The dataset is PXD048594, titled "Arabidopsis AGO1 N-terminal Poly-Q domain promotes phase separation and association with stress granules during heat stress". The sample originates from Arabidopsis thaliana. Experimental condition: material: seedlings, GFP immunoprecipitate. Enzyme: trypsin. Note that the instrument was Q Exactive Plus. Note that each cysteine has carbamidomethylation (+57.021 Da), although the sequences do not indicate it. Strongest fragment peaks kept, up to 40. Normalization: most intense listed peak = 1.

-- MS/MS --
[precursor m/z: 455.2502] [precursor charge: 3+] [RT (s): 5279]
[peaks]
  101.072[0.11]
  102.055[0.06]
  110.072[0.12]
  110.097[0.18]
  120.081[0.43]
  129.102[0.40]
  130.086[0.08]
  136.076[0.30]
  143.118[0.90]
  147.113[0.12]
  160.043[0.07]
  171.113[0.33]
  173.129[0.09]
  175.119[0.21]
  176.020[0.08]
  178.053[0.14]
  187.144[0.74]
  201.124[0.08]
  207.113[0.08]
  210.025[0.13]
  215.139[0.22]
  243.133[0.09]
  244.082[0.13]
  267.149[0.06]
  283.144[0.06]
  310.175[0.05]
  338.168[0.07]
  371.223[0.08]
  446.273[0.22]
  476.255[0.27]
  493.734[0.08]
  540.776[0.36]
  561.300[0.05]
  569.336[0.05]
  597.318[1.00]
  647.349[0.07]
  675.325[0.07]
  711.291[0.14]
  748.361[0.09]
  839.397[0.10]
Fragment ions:
  175.119 y1 +R
  446.273 y4 +LGT
  561.300 y5 +D
  476.255 y8(2+) +AYR
  540.776 y9(2+) +E
  597.318 y10(2+) +L
  171.113 b2 +AV
  143.118 a2
  215.139 internal LE-CO
  243.133 internal LE
  102.055 Imm-E
  136.076 Imm-Y
Candidate peptides:
1. AVLEAYRDLGTR: near certain
Modifications: none; Mass error: +2.3 ppm; Intensity explained: 50%; Cleavages seen: 6 of 11; Neutral mass: 1362.729 Da